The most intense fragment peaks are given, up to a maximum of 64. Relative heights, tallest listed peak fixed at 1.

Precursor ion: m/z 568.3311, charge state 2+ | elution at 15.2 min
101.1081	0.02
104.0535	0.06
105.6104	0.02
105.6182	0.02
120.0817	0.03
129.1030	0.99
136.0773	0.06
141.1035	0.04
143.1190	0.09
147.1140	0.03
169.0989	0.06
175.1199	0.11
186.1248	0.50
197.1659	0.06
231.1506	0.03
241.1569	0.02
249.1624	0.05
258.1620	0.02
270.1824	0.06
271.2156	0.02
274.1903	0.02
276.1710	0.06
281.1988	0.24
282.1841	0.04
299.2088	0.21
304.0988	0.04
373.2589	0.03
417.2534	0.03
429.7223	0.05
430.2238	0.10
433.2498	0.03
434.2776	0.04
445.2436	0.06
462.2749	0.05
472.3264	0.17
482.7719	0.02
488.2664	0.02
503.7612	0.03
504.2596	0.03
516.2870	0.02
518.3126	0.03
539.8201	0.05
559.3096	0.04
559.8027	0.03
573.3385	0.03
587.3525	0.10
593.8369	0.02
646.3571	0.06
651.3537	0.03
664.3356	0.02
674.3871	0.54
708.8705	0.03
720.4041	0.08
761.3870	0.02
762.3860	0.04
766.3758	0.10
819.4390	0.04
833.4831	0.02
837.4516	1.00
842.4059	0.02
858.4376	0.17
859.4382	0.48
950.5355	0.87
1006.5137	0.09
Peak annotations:
y7 837.4516
y8 950.5355
y6 674.3871
b2 186.1248
b3-18 281.1988
b3 299.2088
y4 472.3264
y1 175.1199
y5 587.3525
b4-17 445.2436
b2-17 169.0989
immonium Y 136.0773
b4 462.2749
y9(2+) 539.8201
a4 434.2776
y7-18 819.4390
b3-17 282.1841
y3 373.2589
immonium K 101.1081
a3 271.2156
b6 664.3356
y2 274.1903
Proposed peptide: GKLYSDVVVR
Posterior probability: 99%
PTMs: none; Matched intensity: 57%; From protein: Peptidase C14 caspase domain-containing protein (C3Y92_11990, A0A4V0YQY3); Measured neutral mass: 1134.648 Da

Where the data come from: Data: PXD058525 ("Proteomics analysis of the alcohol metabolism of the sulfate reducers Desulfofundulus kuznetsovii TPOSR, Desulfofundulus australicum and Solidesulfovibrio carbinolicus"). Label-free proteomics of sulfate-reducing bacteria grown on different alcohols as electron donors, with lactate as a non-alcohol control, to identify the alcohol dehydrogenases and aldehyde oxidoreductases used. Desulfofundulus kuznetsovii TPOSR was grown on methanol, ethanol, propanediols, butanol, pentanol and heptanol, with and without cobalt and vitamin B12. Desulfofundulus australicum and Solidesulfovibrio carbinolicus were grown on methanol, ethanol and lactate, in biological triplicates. Proteins were proteolysed with trypsin. Fragment spectra were generated by HCD and measured on Orbitrap Exploris 480.